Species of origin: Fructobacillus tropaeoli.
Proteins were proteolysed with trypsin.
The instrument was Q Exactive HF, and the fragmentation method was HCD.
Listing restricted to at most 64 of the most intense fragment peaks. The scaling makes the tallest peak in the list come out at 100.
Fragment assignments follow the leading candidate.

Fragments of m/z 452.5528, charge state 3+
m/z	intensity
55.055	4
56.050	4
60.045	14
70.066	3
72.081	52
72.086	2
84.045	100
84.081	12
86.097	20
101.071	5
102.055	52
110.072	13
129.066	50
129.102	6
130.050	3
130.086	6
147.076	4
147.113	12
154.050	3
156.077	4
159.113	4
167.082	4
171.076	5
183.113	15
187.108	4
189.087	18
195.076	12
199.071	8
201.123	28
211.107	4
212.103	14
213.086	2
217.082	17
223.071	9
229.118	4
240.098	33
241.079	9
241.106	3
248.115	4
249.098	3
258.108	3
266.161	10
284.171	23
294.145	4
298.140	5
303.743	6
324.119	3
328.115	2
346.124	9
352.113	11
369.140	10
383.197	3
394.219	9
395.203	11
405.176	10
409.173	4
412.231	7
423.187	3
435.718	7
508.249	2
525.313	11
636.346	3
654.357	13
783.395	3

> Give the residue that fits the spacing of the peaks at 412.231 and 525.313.
For a gap of 113.082, the match is leucine or isoleucine (L/I), with residue mass 113.084.

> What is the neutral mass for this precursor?
A neutral mass of 1354.637 Da follows from (m/z − 1.00728) × 3.

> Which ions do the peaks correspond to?
m/z 60.045: imm. S
m/z 72.081: imm. V
m/z 84.045: imm. E-H2O
m/z 84.081: imm. K-NH3
m/z 86.097: imm. L/I
m/z 101.071: imm. Q
m/z 102.055: a1
m/z 110.072: imm. H
m/z 129.102: y1-H2O
m/z 130.086: y1-NH3
m/z 147.113: y1
m/z 240.098: b2-H2O
m/z 241.079: b2-NH3
m/z 258.108: b2
m/z 266.161: y2-H2O
m/z 284.171: y2
m/z 328.115: internal SEE-H2O
m/z 346.124: internal SEE
m/z 369.140: b3-H2O
m/z 383.197: y6-H2O^2
m/z 394.219: y3-H2O
m/z 395.203: y3-NH3
m/z 412.231: y3
m/z 435.718: y7^2
m/z 508.249: internal EIQH
m/z 525.313: y4
m/z 636.346: y5-H2O
m/z 654.357: y5
m/z 783.395: y6

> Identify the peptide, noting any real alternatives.
EQEVSEEIQHK, probability 99%